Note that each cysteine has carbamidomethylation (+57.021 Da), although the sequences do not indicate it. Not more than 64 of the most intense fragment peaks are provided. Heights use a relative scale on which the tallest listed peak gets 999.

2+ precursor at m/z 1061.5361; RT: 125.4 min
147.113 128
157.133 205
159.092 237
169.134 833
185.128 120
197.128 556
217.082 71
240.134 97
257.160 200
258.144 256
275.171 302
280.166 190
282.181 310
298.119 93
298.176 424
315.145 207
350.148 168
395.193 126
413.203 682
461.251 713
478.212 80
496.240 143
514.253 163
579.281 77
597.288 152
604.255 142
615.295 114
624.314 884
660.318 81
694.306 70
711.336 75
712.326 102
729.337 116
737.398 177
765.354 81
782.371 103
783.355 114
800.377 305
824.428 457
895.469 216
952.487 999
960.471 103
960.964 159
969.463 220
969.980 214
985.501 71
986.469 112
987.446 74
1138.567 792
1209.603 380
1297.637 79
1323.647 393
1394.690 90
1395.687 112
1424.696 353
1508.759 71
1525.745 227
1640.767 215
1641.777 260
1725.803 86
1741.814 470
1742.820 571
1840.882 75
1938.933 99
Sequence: ALPVTDTTNAWGASIYWQK
Certainty: very strong
Modifications: none
Molecular formula: C98H144N24O29
Calculated mass: 2121.0531 Da
Mass error: +2.1 ppm
Matched intensity: 80%
Bonds covered: 17 of 18
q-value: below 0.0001
Source protein: VWFA domain-containing protein (Bd0625, Q6MQ58)
Measured neutral mass: 2121.058 Da
Marked peaks: 147.113 [y1 +K], 275.171 [y2 +Q], 461.251 [y3 +W], 624.314 [y4 +Y], 737.398 [y5 +I], 824.428 [y6 +S], 895.469 [y7 +A], 952.487 [y8 +G], 1138.567 [y9 +W], 1209.603 [y10 +A], 1323.647 [y11 +N], 1424.696 [y12 +T], 1525.745 [y13 +T], 1640.767 [y14 +D], 1741.814 [y15 +T], 1840.882 [y16 +V], 185.128 [b2 +AL], 282.181 [b3 +P], 257.160 [y2-H2O], 258.144 [y2-NH3], 960.471 [y17-H2O^2], 960.964 [y17-NH3^2], 157.133 [a2], 169.134 [int PV-CO], 197.128 [int PV], 217.082 [int TD], 280.166 [int PVT-H2O], 298.176 [int PVT], 315.145 [int WQ], 350.148 [int YW], 413.203 [int PVTD], 478.212 [int YWQ], 514.253 [int PVTDT], 615.295 [int PVTDTT], 159.092 [imm. W], 1641.777 [y14+i], 1742.820 [y15+i]

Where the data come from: Recorded for this sample: organism: Bdellovibrio bacteriovorus; material: cells; extract: whole cell extract; method: Q Exactive, HCD, 120 min gradient. Proteins were subjected to digestion with trypsin. Fragmentation by HCD.